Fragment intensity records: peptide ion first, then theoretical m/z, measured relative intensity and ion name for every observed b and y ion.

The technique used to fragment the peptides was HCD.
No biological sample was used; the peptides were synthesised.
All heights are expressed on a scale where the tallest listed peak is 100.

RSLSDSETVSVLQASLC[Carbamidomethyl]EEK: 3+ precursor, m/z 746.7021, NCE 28
147.113 26 y_1
438.707 10 b_8++
531.757 36 b_10++
559.283 10 b_5
565.229 36 y_4
646.315 7 b_6
678.313 9 y_5
737.381 52 b_14++
765.345 62 y_6
775.358 41 b_7
836.382 100 y_7
876.406 34 b_8
964.440 80 y_8
975.474 36 b_9
981.975 8 b_18++
1062.506 34 b_10
1077.525 61 y_9
1161.575 58 b_11
1176.593 11 y_10
1263.625 24 y_11

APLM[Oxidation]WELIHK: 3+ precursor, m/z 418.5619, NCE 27
147.113 24 y_1
169.097 22 b_2
199.132 6 y_3++
255.674 22 y_4++
282.181 6 b_3
284.172 74 y_2
397.256 58 y_3
413.235 8 y_6++
429.217 20 b_4
486.752 34 y_7++
510.340 88 y_4
543.294 56 y_8++
591.821 100 y_9++
615.296 20 b_5
639.382 24 y_5
744.339 16 b_6
825.462 46 y_6
857.423 4 b_7
972.497 18 y_7
1085.581 4 y_8

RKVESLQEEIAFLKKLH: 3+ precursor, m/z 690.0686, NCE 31
156.077 100 y_1
269.161 20 y_2
319.721 4 y_5++
357.219 5 b_6++
384.272 4 b_3
393.255 14 y_6++
397.256 21 y_3
421.248 9 b_7++
428.774 21 y_7++
485.316 12 y_8++
485.769 18 b_8++
513.314 11 b_4
525.351 23 y_4
549.837 5 y_9++
550.291 64 b_9++
600.346 5 b_5
606.833 18 b_10++
614.358 5 y_10++
638.435 20 y_5
642.351 20 b_11++
678.388 4 y_11++
713.430 16 b_6
715.886 7 b_12++
772.428 2 b_13++
785.503 27 y_6
836.475 2 b_14++
841.489 11 b_7
856.540 36 y_7
892.501 2 y_15++
900.523 11 b_15++
957.065 20 b_16++
969.624 11 y_8
1098.667 5 y_9
1099.574 20 b_9
1212.658 4 b_10
1227.710 4 y_10
1283.695 5 b_11
1430.764 2 b_12

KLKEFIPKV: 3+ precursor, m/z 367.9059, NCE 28
118.086 14 y_1
172.121 6 y_3++
242.186 9 b_2
246.181 25 y_2
302.197 2 y_5++
323.700 3 b_5++
343.234 100 y_3
370.281 3 b_3
380.242 2 b_6++
428.768 3 b_7++
430.766 4 y_7++
456.318 9 y_4
487.308 5 y_8++
499.324 2 b_4
603.386 13 y_5
646.392 9 b_5
732.429 4 y_6
759.476 8 b_6

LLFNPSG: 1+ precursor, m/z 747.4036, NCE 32
163.071 3 y_2
227.175 44 b_2
260.124 100 y_3
374.167 18 y_4
374.244 13 b_3
488.287 11 b_4
585.340 2 b_5

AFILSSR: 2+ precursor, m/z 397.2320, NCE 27
175.119 4 y_1
219.113 45 b_2
262.151 2 y_2
288.179 5 y_5++
332.197 8 b_3
349.183 40 y_3
462.267 93 y_4
575.351 100 y_5
722.420 4 y_6

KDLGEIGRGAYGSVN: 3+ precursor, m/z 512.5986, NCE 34
133.061 100 y_1
232.129 6 y_2
244.129 8 b_2
357.213 5 b_3
499.275 6 b_10++
543.277 5 b_5
580.807 7 b_11++
609.317 12 b_12++
652.833 35 b_13++
656.361 2 b_6
702.367 6 b_14++
997.543 1 b_10
1160.606 2 b_11
1217.627 2 b_12
1304.659 4 b_13

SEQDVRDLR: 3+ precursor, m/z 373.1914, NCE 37
175.119 27 y_1
217.082 6 b_2
280.169 3 y_4++
288.203 100 y_2
329.703 49 y_5++
387.217 4 y_6++
403.230 11 y_3
451.246 6 y_7++
515.767 2 y_8++

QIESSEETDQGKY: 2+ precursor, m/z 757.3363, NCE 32
182.081 13 y_1
242.150 93 b_2
310.176 23 y_2
367.198 44 y_3
371.193 21 b_3
458.225 8 b_4
495.256 46 y_4
545.257 4 b_5
610.283 27 y_5
693.307 5 y_12++
711.331 43 y_6
840.373 30 y_7
969.416 30 y_8
1056.448 46 y_9
1143.480 100 y_10
1272.523 43 y_11
1385.607 4 y_12

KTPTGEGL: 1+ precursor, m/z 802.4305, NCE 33
189.123 4 y_2
230.150 2 b_2
375.187 6 y_4
428.250 2 b_4
476.235 7 y_5
573.288 100 y_6
614.314 6 b_6
671.336 2 b_7
674.336 16 y_7

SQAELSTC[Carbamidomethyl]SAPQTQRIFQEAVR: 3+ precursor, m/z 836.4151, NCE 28
175.119 4 y_1
216.098 30 b_2
287.135 17 b_3
345.224 2 y_3
416.178 13 b_4
529.262 5 b_5
616.294 2 b_6
736.902 21 y_12++
772.421 9 y_13++
815.937 19 y_14++
895.952 28 y_15++
946.476 36 y_16++
989.992 100 y_17++
1046.534 45 y_18++
1111.055 26 y_19++
1146.574 57 y_20++

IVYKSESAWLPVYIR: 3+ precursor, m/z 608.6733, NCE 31
175.119 4 y_1
213.160 6 b_2
288.203 1 y_2
324.197 28 y_5++
380.739 2 y_6++
451.266 12 y_3
532.774 2 b_9++
550.335 9 y_4
647.388 100 y_5
760.472 7 y_6
807.425 2 b_7
878.462 13 b_8
946.551 3 y_7
1064.541 11 b_9
1177.625 2 b_10